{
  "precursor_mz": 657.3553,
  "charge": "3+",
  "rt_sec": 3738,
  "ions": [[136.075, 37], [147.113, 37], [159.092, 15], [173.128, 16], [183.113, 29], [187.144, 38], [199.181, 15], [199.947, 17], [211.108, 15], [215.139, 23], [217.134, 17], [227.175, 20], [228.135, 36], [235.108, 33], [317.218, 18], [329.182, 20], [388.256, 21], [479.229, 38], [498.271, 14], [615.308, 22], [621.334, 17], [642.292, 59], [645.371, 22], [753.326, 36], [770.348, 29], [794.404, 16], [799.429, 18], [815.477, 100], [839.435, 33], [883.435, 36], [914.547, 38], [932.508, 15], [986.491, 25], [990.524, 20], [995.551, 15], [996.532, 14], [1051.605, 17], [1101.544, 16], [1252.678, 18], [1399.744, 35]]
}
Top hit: LNTLEFSNHVGLAWAGIK, confident
Modifications: none; Chemical formula: C91H140N24O25; Precursor mass error: +1.0 ppm; Explained intensity: 37%; Cleavages seen: 11 of 17; Observed mass: 1969.044 Da; Order not fixed by the main ion series: L1-N2, L4-E5, S7-N8, G11-L12, A13-W14, G16-I17
Explained peaks: y1 at 147.11 | imm(W) at 159.09 | b2-17 at 211.11 | b2 at 228.14 | y3 at 317.22 | b3 at 329.18 | y4 at 388.26 | y6 at 645.37 | y8 at 815.48 | y9 at 914.55 | y10 at 1051.61 | y12 at 1252.68 | y13 at 1399.74
Probable co-eluting peptide: KIIADIYDKDAADSIIIQYGGSMK, 4+, precursor 657.84. Ions: y5 at 479.23 | y6 at 642.29 | y7 at 770.35 | y8 at 883.44 | b8 at 932.51

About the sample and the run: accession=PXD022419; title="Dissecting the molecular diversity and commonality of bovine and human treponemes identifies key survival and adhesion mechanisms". The sample: organism: Treponema phagedenis; material: cell pellet. Cleaved with trypsin. The mass spectrometer was Q Exactive.